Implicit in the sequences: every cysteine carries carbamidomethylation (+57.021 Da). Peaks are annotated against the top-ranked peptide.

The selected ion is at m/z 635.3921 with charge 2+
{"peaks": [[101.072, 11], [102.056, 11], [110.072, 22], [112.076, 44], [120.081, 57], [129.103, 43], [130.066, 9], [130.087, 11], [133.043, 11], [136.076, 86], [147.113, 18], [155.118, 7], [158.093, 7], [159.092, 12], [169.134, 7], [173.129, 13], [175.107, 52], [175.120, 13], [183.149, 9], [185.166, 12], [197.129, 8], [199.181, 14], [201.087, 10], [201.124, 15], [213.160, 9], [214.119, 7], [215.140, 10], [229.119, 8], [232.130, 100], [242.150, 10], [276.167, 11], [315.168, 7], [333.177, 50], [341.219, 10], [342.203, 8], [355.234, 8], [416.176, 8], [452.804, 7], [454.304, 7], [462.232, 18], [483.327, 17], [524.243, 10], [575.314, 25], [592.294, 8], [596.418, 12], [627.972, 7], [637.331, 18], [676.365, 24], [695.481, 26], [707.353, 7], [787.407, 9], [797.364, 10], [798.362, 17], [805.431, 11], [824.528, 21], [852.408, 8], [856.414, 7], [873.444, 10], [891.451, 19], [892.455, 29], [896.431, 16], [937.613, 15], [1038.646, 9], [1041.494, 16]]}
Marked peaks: no ion series assigned
ID: no confident match
Neutral mass: 1268.770 Da

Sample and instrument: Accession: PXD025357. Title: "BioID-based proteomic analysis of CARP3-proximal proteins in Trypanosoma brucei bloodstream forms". This sample is of Trypanosoma brucei origin. Experimental condition: material: cells; time: bloodstream form. Digest: trypsin. Instrument | Q Exactive. Fragment m/z values are singly charged equivalents where a charge could be assigned, and as recorded otherwise.